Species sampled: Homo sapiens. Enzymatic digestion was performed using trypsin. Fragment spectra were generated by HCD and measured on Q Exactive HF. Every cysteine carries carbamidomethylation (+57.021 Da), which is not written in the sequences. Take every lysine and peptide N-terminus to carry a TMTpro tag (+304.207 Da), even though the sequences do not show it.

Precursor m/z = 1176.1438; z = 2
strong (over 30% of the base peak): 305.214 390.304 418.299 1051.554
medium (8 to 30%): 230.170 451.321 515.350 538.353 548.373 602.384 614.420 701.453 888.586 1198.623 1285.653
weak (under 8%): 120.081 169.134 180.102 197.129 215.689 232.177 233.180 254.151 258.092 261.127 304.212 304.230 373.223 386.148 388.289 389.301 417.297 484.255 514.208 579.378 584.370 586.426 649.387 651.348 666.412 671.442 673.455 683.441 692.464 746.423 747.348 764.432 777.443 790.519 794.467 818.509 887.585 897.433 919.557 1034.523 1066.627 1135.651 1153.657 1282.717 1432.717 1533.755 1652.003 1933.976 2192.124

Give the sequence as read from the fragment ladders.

The uncharged mass of the precursor at m/z 1176.1438 (2+) is 2350.273 Da.

Beginning at water plus a proton (19.018), read the y ions from the C-terminus:
y1 451.321: +432.303 = K(+304.21)
y2 538.353: +87.032 = S
y3 666.412: +128.059 = Q
y4 794.467: +128.055 = Q
y6 1051.554: +257.087 = tentatively C(+57.02) + P, or E + Q, order unknown
y7 1198.623: +147.069 = F
y8 1285.653: +87.030 = S
y9 1432.717: +147.064 = F
y(n) 1933.976: +501.259 = a gap, left open
From the final y ion to the full peptide (MH+): 417.30 = L/I with the terminal +304.21

b ions read from the N-terminal end; the starting point is a proton (1.007):
b1 418.299: +417.292 = L/I with the terminal +304.21
b2 515.350: +97.051 = P
b3 614.420: +99.070 = V
b4 671.442: +57.022 = G
b5 818.509: +147.067 = F
b6 919.557: +101.048 = T
b7 1066.627: +147.070 = F
b8 1153.657: +87.030 = S

Sequence with mass gaps: LPVGFTFSF[gap 257.087]QQSK. L is written for L/I.

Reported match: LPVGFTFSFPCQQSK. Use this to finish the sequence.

257.087 Da is PC[+57.0215], whose residues add up to 257.083.
The peptide's calculated mass is 2350.264 Da.

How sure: 0.99
Annotated peaks: 120.081: imm F, 169.134: internal-PV-CO, 197.129: internal-PV, 254.151: internal-PVG, 258.092: internal-PC, 305.214: intact tag, 386.148: internal-PCQ, 390.304: a(1), 418.299: b(1), 451.321: y(1), 514.208: internal-PCQQ, 515.350: b(2), 538.353: y(2), 586.426: a(3), 614.420: b(3), 649.387: y(3)-NH3, 666.412: y(3), 671.442: b(4), 777.443: y(4)-NH3, 790.519: a(5), 794.467: y(4), 818.509: b(5), 919.557: b(6), 1034.523: y(6)-NH3, 1051.554: y(6), 1066.627: b(7), 1135.651: b(8)-H2O, 1153.657: b(8), 1198.623: y(7), 1282.717: b(9)-H2O, 1285.653: y(8), 1432.717: y(9), 1933.976: y(14)